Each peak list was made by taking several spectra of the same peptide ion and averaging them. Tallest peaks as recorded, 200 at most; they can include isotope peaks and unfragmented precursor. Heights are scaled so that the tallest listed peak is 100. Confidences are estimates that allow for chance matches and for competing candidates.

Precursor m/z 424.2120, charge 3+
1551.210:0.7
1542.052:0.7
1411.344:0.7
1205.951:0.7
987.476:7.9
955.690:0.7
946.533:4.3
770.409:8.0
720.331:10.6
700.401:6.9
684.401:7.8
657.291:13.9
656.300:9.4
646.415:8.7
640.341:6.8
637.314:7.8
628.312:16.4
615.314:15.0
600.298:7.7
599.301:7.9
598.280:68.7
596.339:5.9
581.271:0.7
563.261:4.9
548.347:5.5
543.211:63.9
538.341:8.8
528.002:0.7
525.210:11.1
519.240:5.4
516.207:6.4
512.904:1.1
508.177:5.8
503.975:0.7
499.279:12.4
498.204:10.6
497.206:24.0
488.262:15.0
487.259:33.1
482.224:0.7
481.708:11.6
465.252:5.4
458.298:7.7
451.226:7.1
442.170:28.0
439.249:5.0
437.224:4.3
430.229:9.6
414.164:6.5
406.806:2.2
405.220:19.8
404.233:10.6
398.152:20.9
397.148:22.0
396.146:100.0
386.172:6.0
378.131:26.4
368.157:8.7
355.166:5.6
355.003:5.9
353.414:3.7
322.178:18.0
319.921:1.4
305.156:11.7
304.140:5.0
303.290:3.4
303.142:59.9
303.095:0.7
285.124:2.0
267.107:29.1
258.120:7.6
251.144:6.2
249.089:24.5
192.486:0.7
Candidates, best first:
1) EHEFLQALHF (0.99)
Modified residues: none; Chemical formula: C60H83N15O16; Theoretical neutral mass: 1269.6142 Da; Explained intensity: 57%; Bond coverage: 6 of 9; Order not shown by the fragments: E1-H2, A7-L8, H9-F10
Assigned peaks: 396.146 b3; 598.280 y5-NH3; 543.211 b4; 303.142 y2; 487.259 y4; 267.107 b2; 378.131 b3-H2O; 249.089 b2-H2O; 397.148 b3 13C; 322.178 ALH internal; 615.314 y5; 488.262 y4 13C; 525.210 b4-H2O; 656.300 b5; 368.157 a3; 987.476 y8-NH3; 251.144 LH internal; 304.140 y2 13C

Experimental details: Sample source (organism): Zea mays. Fragmentation mode: CID.